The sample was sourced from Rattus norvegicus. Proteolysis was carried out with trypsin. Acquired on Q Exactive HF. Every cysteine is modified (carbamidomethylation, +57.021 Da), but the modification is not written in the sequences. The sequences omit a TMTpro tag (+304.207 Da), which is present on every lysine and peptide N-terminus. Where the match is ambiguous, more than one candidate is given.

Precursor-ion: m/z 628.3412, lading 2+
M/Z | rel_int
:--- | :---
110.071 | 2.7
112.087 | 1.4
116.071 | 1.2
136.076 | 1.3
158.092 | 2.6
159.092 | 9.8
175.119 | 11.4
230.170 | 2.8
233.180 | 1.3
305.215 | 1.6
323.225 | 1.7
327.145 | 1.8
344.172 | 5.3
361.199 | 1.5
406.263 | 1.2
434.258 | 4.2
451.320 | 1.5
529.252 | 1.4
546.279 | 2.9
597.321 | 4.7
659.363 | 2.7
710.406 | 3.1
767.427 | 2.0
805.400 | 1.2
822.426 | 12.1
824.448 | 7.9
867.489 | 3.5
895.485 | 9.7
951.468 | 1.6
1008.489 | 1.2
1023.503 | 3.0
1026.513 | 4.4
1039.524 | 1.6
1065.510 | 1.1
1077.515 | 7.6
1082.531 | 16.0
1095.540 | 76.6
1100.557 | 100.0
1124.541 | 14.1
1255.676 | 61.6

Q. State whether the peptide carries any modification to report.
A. No modifications to list.

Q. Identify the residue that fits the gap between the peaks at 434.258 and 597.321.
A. That is a gap of 163.063, so it matches tyrosine (Y) (residue mass 163.063).

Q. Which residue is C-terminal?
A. Arginine, R.

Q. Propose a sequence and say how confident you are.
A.
1. EYLGGAWR, 99%

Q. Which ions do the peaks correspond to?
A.
112.087,R-17 immonium
136.076,Y immonium
158.092,y1-17
159.092,W immonium
175.119,y1
305.215,cleaved tag
344.172,y2-17
361.199,y2
406.263,a1
434.258,b1
529.252,y5-17
546.279,y5
597.321,b2
659.363,y6
710.406,b3
767.427,b4
805.400,y7-17
822.426,y7
824.448,b5
867.489,a6
895.485,b6
1255.676,prec

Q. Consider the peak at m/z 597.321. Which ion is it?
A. The annotation at m/z 597.321 is b2, which stands for the first 2 residues (EY), charge 1+.

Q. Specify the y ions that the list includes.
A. y1, y2, y5, y6 and y7.

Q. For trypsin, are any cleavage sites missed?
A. Missed sites: 0.